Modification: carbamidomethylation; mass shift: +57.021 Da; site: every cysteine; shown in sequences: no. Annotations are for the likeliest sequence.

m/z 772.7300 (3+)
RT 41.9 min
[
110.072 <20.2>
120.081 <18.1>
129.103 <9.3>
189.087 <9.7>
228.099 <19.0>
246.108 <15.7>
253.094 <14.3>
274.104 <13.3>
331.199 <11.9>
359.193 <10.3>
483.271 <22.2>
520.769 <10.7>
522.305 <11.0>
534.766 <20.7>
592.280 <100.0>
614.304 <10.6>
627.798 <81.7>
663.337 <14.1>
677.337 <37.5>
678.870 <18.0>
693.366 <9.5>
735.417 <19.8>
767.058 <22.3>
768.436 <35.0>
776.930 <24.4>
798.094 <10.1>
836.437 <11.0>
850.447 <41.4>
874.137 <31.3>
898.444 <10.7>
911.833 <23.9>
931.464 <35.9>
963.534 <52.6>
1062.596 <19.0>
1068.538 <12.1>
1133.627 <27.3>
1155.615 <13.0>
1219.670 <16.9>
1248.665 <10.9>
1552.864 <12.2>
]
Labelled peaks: y4 522.305, y6 +NV 735.417, y7 +D 850.447, y8 +L 963.534, y9 +V 1062.596, y10 +A 1133.627, y11 +D 1248.665, y12++ +H 693.366, b6++ 359.193, b8 +VD 931.464, b9 +H 1068.538, b9++ 534.766, b10++ +D 592.280, b11++ +A 627.798, b12++ +V 677.337, parent-NH3+++ 767.058, DH internal 253.094, H immonium 110.072, F immonium 120.081
Call: IADRFNVDHDAVLDNVLYAR (highly likely)
PTMs: none | Chemical formula: C102H158N30O32 | Calculated monoisotopic mass: 2315.1658 Da | Mass error: +1.0 ppm | Bond coverage: 9 of 19 | Neutral mass: 2315.168 Da | Order not fixed by the main ion series: I1-N6, V7-D8, N15-V16, L17-R20

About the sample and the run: The material is from Homo sapiens. Fragmented using HCD.